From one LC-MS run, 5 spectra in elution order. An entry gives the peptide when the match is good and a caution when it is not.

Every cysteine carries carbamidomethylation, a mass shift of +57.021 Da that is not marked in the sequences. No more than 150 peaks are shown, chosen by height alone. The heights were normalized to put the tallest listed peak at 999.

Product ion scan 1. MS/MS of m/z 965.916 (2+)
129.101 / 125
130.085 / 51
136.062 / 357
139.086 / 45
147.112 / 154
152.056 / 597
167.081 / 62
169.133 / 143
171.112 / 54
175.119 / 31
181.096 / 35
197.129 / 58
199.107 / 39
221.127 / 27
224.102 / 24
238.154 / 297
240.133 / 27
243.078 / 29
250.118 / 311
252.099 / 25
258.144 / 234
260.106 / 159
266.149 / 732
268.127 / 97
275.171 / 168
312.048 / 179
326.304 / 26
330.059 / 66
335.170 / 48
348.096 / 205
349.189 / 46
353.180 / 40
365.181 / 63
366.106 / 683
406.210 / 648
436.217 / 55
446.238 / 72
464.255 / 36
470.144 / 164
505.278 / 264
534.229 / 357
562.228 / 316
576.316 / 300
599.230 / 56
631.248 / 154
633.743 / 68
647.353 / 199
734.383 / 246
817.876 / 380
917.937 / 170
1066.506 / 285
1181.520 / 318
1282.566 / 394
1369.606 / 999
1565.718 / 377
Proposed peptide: PTS[Phospho]PVSTDSNMSAAVMQK (prob. 0.99)
Chemical formula: C75H128N21O32PS2
Theoretical neutral mass: 1929.8213 Da
Peak identities:
129.101 → y1-H2O
130.085 → y1-NH3
147.112 → y1
169.133 → int. PV-CO
171.112 → a2
181.096 → b2-H2O
197.129 → int. PV
199.107 → b2
258.144 → y2-NH3
260.106 → int. MQ
268.127 → b3-H3PO4
275.171 → y2
348.096 → b3-H2O
365.181 → b4-H3PO4
366.106 → b3
406.210 → y3
505.278 → y4
534.229 → a5
562.228 → b5
576.316 → y5
631.248 → b6-H2O
647.353 → y6
734.383 → y7
817.876 → y16-H3PO4++
1066.506 → y10
1181.520 → y11
1282.566 → y12
1369.606 → y13
1565.718 → y15

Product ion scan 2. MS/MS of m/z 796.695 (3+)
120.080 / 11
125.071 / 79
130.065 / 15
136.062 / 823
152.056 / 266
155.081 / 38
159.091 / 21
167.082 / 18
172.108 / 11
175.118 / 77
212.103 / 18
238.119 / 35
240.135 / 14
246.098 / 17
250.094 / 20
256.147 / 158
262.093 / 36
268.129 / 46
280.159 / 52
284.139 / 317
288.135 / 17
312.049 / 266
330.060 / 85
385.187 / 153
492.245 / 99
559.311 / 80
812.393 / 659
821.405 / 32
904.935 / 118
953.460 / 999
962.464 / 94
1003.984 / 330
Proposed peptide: PWTPGQPGGLVGCPGSGGS[Phospho]PMRR (prob. 0.75); or PWTPGQPGGLVGCPGS[Phospho]GGSPMRR (prob. 0.10)
Peak identities under the best match:
155.081 → int. PG
159.091 → imm(W)
175.118 → y1
212.103 → int. PGG
256.147 → a2
280.159 → y4++
284.139 → b2
288.135 → int. WT
385.187 → b3
492.245 → y10-H3PO4++
559.311 → y4
812.393 → y17-H3PO4++
904.935 → y19-H3PO4++
953.460 → y20-H3PO4++
1003.984 → y21-H3PO4++

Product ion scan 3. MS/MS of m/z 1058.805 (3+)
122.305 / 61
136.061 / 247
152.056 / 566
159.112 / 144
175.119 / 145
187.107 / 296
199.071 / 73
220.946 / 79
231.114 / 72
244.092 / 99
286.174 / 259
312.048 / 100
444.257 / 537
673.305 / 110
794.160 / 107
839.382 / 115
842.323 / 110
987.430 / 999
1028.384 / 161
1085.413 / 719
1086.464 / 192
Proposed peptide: SVVSTGSLQCEDLADDTVLVGGEACS[Phospho]PTAR (prob. 0.90)
Chemical formula: C125H209N36O54PS2
Theoretical neutral mass: 3173.3894 Da
Peak identities:
159.112 → a2
175.119 → y1
187.107 → b2
244.092 → int. GGE
286.174 → b3
444.257 → y4
673.305 → y6-H3PO4
842.323 → y7
987.430 → y10-H3PO4
1028.384 → y9
1085.413 → y10

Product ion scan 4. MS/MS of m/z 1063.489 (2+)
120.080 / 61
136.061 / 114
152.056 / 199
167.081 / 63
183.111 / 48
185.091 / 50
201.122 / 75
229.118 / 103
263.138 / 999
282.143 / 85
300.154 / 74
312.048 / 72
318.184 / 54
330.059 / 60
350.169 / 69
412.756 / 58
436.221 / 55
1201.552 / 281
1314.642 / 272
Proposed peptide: EVAATEEDVTRLPS[Phospho]PTSPF (prob. 0.75); or EVAATEEDVTRLPSPTS[Phospho]PF (prob. 0.10)
Peak identities under the best match:
120.080 → imm(F)
167.081 → int. SP-H2O
185.091 → int. SP
201.122 → a2
229.118 → b2
263.138 → y2
282.143 → b3-H2O
300.154 → b3
350.169 → y3
1201.552 → b11
1314.642 → b12

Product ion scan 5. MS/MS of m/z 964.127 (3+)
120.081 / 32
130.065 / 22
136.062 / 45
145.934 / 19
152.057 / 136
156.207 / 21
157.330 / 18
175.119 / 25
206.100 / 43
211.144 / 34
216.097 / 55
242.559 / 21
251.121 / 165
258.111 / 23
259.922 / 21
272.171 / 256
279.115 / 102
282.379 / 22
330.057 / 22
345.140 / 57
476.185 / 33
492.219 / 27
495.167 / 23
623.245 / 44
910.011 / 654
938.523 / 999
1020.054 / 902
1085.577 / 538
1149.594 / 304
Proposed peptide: TNMELREKFILADGAS[Phospho]Q[Deamidated]GMAAFRPR (prob. 0.50); or TNMELREKFILADGAS[Phospho]QGMAAFRPR as its M+1 isotope (prob. 0.10)
Peak identities under the best match:
120.081 → imm(F)
175.119 → y1
216.097 → b2
272.171 → y2
476.185 → b4
1149.594 → b9

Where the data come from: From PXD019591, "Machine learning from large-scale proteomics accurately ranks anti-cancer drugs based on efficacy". The sample was obtained from Homo sapiens. Urea lysis, trypsin digestion, Oasis HLB desalting, TiO2 phosphopeptide enrichment; LC-MS/MS on Dionex UltiMate 3000 with Q Exactive Plus, 60 min gradient, data-dependent HCD acquisition. Peptides were generated by digestion with trypsin. Measured on Q Exactive Plus.